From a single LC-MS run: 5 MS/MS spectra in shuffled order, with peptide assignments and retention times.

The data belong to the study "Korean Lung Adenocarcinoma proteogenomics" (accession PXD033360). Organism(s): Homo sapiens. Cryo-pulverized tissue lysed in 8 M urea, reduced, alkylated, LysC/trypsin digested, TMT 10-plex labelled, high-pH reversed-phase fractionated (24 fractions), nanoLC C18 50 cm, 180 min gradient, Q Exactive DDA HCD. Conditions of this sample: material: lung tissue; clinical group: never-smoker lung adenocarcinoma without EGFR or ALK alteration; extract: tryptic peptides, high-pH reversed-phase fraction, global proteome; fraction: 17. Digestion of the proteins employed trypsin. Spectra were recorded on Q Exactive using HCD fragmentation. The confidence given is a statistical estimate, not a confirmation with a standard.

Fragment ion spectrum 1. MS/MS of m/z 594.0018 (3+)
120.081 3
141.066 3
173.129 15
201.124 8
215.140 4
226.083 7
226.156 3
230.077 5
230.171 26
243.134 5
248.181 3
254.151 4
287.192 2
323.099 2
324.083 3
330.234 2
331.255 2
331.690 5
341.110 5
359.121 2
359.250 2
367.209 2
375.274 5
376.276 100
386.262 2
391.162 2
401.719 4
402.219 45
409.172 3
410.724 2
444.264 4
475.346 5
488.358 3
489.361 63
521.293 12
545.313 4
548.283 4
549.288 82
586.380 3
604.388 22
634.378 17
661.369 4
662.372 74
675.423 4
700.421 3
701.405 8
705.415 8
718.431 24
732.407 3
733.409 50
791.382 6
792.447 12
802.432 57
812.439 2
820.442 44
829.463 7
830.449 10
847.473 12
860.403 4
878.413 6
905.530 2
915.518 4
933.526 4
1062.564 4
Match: [TMT6plex]-GDFLASLENDIK[TMT6plex] (0.99)
Ions assigned:
376.276,y1+
489.361,y2+
604.388,y3+
718.431,y4+
847.473,y5+
287.192,b1+
402.219,b2+
549.288,b3+
662.372,b4+
733.409,b5+
820.442,b6+
933.526,b7+
1062.564,b8+
359.250,y1-NH3+
586.380,y3-H2O+
700.421,y4-H2O+
701.405,y4-NH3+
829.463,y5-H2O+
830.449,y5-NH3+
802.432,b6-H2O+
915.518,b7-H2O+
521.293,a3+
634.378,a4+
705.415,a5+
792.447,a6+
905.530,a7+
173.129,int(SL-CO)
201.124,int(SL)
215.140,int(LE-CO)
230.077,int(ND)
243.134,int(LE)
341.110,int(END-H2O)
359.121,int(END)
120.081,immonium F
230.171,intact tag
RT: 172.1 min

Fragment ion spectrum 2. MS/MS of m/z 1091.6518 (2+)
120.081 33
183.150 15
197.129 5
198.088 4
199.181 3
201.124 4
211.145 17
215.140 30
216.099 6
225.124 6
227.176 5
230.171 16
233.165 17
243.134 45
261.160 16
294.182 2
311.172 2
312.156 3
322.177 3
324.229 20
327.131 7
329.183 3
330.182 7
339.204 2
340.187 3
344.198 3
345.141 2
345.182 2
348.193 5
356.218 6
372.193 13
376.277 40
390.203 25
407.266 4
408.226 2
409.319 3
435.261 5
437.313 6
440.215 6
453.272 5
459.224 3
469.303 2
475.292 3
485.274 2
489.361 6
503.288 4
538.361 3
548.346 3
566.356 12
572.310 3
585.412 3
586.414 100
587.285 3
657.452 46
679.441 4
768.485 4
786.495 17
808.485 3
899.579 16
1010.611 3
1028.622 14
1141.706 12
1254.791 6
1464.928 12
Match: EIFLSQPILLELEAPLK[TMT6plex] (0.99)
Ions assigned:
376.277,y1+
489.361,y2+
586.414,y3+
657.452,y4+
786.495,y5+
899.579,y6+
1028.622,y7+
1141.706,y8+
1254.791,y9+
1464.928,y11+
243.134,b2+
390.203,b3+
503.288,b4+
768.485,y5-H2O+
1010.611,y7-H2O+
225.124,b2-H2O+
372.193,b3-H2O+
485.274,b4-H2O+
572.310,b5-H2O+
215.140,a2+
475.292,a4+
183.150,int(PI-CO)
198.088,int(SQ-H2O)
199.181,int(IL-CO)
201.124,int(LS)
211.145,int(PI)
216.099,int(SQ)
227.176,int(IL)
233.165,int(IF-CO)
261.160,int(IF)
311.172,int(LSQ-H2O)
324.229,int(PIL)
329.183,int(LSQ)
330.182,int(FLS-H2O)
339.204,int(QPI)
348.193,int(FLS)
356.218,int(LLE)
437.313,int(PILL)
469.303,int(ILLE)
566.356,int(PILLE)
679.441,int(PILLEL)
120.081,immonium F
230.171,intact tag
RT: 180.4 min

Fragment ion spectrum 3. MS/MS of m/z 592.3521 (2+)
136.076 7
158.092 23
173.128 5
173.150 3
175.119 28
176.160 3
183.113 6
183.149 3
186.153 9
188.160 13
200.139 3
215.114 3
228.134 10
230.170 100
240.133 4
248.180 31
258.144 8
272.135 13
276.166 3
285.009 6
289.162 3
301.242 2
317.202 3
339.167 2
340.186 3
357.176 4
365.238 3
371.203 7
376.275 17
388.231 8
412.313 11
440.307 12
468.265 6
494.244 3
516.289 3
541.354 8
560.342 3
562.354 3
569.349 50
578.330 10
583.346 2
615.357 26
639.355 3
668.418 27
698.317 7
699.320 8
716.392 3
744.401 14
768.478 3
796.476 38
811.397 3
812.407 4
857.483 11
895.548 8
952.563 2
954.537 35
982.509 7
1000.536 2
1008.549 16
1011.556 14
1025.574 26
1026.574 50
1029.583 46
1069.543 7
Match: [TMT6plex]-PIEVQVGGR (0.99)
Ions assigned:
175.119,y1+
289.162,y3+
388.231,y4+
516.289,y5+
615.357,y6+
744.401,y7+
857.483,y8+
440.307,b2+
569.349,b3+
668.418,b4+
796.476,b5+
895.548,b6+
952.563,b7+
158.092,y1-NH3+
215.114,y2-NH3+
272.135,y3-NH3+
371.203,y4-NH3+
412.313,a2+
541.354,a3+
768.478,a5+
583.346,precursor-H2O++
339.167,int(EVQ-H2O)
357.176,int(EVQ)
230.170,intact tag
RT: 122.3 min

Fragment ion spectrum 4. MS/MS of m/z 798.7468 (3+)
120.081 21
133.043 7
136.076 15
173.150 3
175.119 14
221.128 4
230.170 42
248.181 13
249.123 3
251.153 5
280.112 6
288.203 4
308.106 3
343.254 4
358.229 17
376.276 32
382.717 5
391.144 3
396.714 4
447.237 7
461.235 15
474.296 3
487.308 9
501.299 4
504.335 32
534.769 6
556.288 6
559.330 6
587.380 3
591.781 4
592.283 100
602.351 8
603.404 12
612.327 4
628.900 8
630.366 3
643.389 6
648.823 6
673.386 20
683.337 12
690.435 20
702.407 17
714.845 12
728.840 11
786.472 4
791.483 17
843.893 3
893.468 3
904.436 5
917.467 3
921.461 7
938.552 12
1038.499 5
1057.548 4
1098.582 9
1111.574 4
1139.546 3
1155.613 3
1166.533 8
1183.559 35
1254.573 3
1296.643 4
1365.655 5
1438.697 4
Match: [TMT6plex]-RDAGYEFDIC[Carbamidomethyl]FTSVQK[TMT6plex] (0.99)
Ions assigned:
376.276,y1+
504.335,y2+
603.404,y3+
690.435,y4+
791.483,y5+
938.552,y6+
1098.582,y7+
501.299,b2+
251.153,b2++
396.714,b5++
921.461,b6+
461.235,b6++
534.769,b7++
1183.559,b8+
592.283,b8++
1296.643,b9+
648.823,b9++
728.840,b10++
487.308,y2-NH3+
612.327,b4-NH3+
904.436,b6-NH3+
1166.533,b8-NH3+
843.893,b12-H2O++
893.468,a6+
221.128,int(FT-CO)
249.123,int(FT)
280.112,int(C[Carbamidomethyl]F-CO)
308.106,int(C[Carbamidomethyl]F)
120.081,immonium F
133.043,immonium C(cam)
136.076,immonium Y
230.170,intact tag
RT: 154.4 min

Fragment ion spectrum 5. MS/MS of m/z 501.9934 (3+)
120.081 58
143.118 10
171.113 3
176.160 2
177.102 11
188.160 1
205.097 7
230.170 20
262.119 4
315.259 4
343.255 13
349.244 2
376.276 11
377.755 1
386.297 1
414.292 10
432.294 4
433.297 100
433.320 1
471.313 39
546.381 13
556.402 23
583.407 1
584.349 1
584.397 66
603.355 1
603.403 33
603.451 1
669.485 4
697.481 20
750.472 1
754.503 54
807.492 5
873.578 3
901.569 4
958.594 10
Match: [TMT6plex]-LAGLLGFGLGK[TMT6plex] (0.99)
Ions assigned:
376.276,y1+
433.297,y2+
546.381,y3+
603.403,y4+
750.472,y5+
807.492,y6+
343.255,b1+
414.292,b2+
471.313,b3+
584.397,b4+
697.481,b5+
754.503,b6+
901.569,b7+
958.594,b8+
315.259,a1+
386.297,a2+
556.402,a4+
669.485,a5+
873.578,a7+
143.118,int(GL-CO)
171.113,int(GL)
177.102,int(GF-CO)
205.097,int(GF)
262.119,int(GFG)
120.081,immonium F
230.170,intact tag
RT: 175.8 min